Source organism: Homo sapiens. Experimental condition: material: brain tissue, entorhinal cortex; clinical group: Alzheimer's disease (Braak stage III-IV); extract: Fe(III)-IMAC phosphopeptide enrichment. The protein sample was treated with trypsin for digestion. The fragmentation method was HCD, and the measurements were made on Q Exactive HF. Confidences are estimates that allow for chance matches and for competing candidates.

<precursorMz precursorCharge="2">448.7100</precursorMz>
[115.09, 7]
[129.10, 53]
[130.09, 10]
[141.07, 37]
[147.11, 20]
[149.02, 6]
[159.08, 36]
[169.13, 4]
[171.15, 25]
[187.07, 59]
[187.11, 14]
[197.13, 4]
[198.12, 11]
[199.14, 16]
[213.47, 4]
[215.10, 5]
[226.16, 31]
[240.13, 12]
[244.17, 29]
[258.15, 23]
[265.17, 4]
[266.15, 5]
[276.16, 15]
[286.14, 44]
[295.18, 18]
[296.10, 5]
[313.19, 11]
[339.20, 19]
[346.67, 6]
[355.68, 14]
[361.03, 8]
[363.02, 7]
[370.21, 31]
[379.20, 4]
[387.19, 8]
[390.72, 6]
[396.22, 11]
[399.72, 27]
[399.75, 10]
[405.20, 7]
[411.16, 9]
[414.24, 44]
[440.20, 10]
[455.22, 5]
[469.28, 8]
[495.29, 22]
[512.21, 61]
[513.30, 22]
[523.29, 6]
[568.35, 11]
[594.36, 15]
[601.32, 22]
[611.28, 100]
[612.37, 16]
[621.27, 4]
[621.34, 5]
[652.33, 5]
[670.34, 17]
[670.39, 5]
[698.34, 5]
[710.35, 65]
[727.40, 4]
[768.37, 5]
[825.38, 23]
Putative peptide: KS[Phospho]PVEEK (very strong)
PTMs: phosphorylation on S2
Elemental formula: C35H62N9O16P
Precursor error: +0.3 ppm
Matched intensity: 23%
Bond coverage: 4 of 6
Protein match: Neurofilament medium polypeptide (NEFM, P07197)
Species: Homo sapiens
Neutral mass: 895.405 Da
Residues whose order the peaks leave open: K1-S2, P3-V4
Identified fragments: 129.10 y_1-H2O, 130.09 y_1-NH3, 147.11 y_1, 198.12 b_2-H3PO4, 258.15 y_2-H2O, 276.16 y_2, 295.18 b_3-H3PO4, 296.10 b_2, 387.19 y_3-H2O, 399.72 parent-H3PO4²⁺, 405.20 y_3, 440.20 parent-NH3²⁺, 523.29 b_5-H3PO4, 601.32 y_5, 621.27 b_5, 652.33 b_6-H3PO4, 670.34 y_6-H3PO4